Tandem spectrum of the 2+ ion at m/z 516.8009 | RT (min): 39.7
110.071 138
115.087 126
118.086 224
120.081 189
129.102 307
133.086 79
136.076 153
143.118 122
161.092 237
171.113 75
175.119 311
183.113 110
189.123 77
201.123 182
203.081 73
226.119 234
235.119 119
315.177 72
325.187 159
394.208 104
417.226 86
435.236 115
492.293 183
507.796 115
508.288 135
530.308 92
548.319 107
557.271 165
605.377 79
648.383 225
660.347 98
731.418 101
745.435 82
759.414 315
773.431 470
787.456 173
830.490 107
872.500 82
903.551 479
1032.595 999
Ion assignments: 175.119 is y1+; 492.293 is y4+; 648.383 is y6+; 903.551 is y8+; 759.414 is b7+; 787.456 is y7-NH3+; 201.123 is a2+; 731.418 is a7+; 507.796 is p-H2O++; 508.288 is p-NH3++; 1032.595 is p+; 120.081 is immonium F
First choice: EVRGVFAVR
Conf.: 99%
Also possible: none in contention
Cleavages seen: 5 of 8
Taxon: Homo sapiens
Observed mass: 1031.587 Da
Order not shown by the fragments: V2-R3, G4-V5, F6-A7

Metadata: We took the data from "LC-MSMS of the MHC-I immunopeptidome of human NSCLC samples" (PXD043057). Taxon: Homo sapiens. The sample: material: lung tumor tissue; clinical group: non-small cell lung carcinoma; extract: MHC class I immunoprecipitation (W6/32), eluted peptides. A protease was not used on the sample before the peptides were measured. Instrument used: orbitrap.